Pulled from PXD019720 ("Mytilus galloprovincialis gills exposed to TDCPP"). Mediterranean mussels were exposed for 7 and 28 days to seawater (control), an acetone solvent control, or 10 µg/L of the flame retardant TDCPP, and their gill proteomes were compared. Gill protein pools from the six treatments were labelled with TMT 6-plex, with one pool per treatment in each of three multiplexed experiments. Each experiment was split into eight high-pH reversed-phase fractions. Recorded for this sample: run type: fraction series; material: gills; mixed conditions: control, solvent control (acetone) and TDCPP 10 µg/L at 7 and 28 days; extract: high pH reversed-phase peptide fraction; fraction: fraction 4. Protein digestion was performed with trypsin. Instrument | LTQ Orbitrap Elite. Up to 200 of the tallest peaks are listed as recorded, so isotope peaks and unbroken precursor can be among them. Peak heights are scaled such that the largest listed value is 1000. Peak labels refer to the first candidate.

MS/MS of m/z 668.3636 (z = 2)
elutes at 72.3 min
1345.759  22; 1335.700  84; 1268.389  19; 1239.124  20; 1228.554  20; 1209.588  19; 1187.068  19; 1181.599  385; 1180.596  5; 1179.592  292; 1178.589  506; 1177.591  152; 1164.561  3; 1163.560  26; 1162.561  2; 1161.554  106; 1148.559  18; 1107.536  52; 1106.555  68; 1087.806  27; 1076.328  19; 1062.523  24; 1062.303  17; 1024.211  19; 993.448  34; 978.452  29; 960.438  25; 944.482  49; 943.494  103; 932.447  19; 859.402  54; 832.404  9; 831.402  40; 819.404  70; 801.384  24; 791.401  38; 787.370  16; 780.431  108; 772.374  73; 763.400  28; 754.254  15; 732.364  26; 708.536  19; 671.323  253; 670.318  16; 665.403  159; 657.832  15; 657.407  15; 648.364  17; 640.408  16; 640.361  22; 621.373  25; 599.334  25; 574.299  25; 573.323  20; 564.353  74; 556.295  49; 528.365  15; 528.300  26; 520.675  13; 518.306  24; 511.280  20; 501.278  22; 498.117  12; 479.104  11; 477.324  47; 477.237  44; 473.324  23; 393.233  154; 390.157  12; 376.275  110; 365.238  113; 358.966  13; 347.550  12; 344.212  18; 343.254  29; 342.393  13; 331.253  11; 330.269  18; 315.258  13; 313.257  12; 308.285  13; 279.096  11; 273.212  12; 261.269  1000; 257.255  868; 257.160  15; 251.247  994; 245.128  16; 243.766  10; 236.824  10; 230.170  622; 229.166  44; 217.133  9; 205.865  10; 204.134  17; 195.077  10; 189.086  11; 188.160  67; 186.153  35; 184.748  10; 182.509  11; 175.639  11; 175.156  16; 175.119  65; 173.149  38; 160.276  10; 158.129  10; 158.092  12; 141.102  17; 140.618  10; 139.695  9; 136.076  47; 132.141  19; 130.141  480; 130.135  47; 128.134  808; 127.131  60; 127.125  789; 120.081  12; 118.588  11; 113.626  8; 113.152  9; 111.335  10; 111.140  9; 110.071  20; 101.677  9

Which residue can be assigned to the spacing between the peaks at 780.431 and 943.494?
Observed 163.063, residue mass 163.063, matched to tyrosine (Y).

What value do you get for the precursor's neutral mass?
That works out to 1334.713 Da: (m/z − 1.00728) × 2.

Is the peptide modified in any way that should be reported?
Yes. On the peptide: a TMT 6/10/11-plex tag on the N-terminus and a TMT 6/10/11-plex tag on K7.

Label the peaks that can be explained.
* 128.134 = reporter
* 127.125 = reporter
* 230.170 = tag ion
* 130.141 = reporter
* 671.323 = b3
* 665.403 = y4
* 393.233 = b1
* 365.238 = a1
* 376.275 = y1
* 780.431 = y5
* 943.494 = y6
* 564.353 = y3
* 772.374 = b4
* 127.131 = reporter
* 859.402 = b5
* 556.295 = b2
* 130.135 = reporter
* 136.076 = imm. Y
* 477.324 = y2
* 831.402 = a5
* 763.400 = y5-NH3
* 528.300 = a2
* 960.438 = b6
* 832.404 = a5 M+1

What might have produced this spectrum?
(+229.16)-YYDTSTK(+229.16) 0.99

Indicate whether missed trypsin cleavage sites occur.
Zero.

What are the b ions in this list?
b1, b2, b3, b4, b5 and b6.

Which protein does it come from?
non-specific serine/threonine protein kinase (MGAL_10B034159, A0A8B6E2E6), residues 118 to 124.

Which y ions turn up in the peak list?
y1, y2, y3, y4, y5 and y6.